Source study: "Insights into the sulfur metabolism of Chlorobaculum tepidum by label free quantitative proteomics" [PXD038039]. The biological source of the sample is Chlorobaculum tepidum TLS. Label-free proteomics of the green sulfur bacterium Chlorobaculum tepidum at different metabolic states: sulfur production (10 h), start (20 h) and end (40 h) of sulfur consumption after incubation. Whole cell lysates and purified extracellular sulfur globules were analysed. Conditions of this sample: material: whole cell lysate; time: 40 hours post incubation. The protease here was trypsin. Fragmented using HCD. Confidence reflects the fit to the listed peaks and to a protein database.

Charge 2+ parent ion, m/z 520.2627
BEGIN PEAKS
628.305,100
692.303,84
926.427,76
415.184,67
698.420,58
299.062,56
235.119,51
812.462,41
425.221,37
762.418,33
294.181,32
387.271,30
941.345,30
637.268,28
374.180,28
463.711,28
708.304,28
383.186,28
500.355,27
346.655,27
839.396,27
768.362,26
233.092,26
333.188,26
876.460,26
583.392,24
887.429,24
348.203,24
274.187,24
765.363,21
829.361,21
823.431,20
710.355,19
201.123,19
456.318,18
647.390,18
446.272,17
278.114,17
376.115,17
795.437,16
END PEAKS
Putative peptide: ISEEGVMFK (confidence 85%); alternatively YNDM[Oxidation]LLVR (confidence 5%)
PTMs: none; Formula: C46H74N10O15S; Precursor mass error: +5.1 ppm; Intensity explained: 16%; Cleavages seen: 5 of 8; Species: Chlorobaculum tepidum; Measured neutral mass: 1038.511 Da
Marked peaks (top candidate):
BEGIN PEAKS
628.305,100 ?
692.303,84 ?
926.427,76 y8
415.184,67 ?
698.420,58 ?
299.062,56 ?
235.119,51 ?
812.462,41 ?
425.221,37 y3
762.418,33 ?
294.181,32 y2
387.271,30 ?
941.345,30 ?
637.268,28 ?
374.180,28 ?
463.711,28 ?
708.304,28 ?
383.186,28 ?
500.355,27 ?
346.655,27 ?
839.396,27 y7
768.362,26 ?
233.092,26 ?
333.188,26 ?
876.460,26 ?
583.392,24 ?
887.429,24 ?
348.203,24 ?
274.187,24 ?
765.363,21 ?
829.361,21 ?
823.431,20 ?
710.355,19 y6
201.123,19 b2
456.318,18 ?
647.390,18 ?
446.272,17 ?
278.114,17 ?
376.115,17 ?
795.437,16 ?
END PEAKS